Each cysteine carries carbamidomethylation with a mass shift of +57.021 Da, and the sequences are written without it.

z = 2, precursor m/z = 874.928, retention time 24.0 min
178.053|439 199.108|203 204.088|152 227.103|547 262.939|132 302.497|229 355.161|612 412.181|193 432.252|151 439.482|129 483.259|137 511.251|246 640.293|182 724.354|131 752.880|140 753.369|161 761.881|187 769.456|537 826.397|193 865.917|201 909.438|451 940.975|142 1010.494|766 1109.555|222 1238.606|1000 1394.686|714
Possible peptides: {"PEQGVEVTGQYEREK": "99%"}
Modified residues: none; Calculated mass: 1747.8377 Da; Bonds covered: 10 of 14; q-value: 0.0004; Source protein: Inter-alpha-trypsin inhibitor heavy chain H4 (ITIH4, Q14624); Organism: Homo sapiens; Neutral mass: 1747.841 Da; Peptide ends: one end was not made by the enzyme; Order taken from the database: G9-Q10, Y11-E12, R13-K15
Fragment ions: 199.108 is a2 | 227.103 is b2 | 355.161 is b3 | 412.181 is b4 | 432.252 is y3 | 483.259 is a5 | 511.251 is b5 | 640.293 is b6 | 724.354 is y5 | 752.880 is y13-H2O²⁺ | 753.369 is y13-NH3²⁺ | 761.881 is y13²⁺ | 826.397 is y14²⁺ | 865.917 is prec-H2O²⁺ | 909.438 is y7 | 1010.494 is y8 | 1109.555 is y9 | 1238.606 is y10 | 1394.686 is y12

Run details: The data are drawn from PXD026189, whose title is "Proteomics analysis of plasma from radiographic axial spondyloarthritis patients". The sample material stems from Homo sapiens. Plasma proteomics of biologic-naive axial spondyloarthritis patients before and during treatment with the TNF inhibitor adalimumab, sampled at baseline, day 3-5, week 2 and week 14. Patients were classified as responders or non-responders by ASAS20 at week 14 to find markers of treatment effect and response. The enzyme used for digestion was trypsin. The mass spectrometer was Q Exactive HF.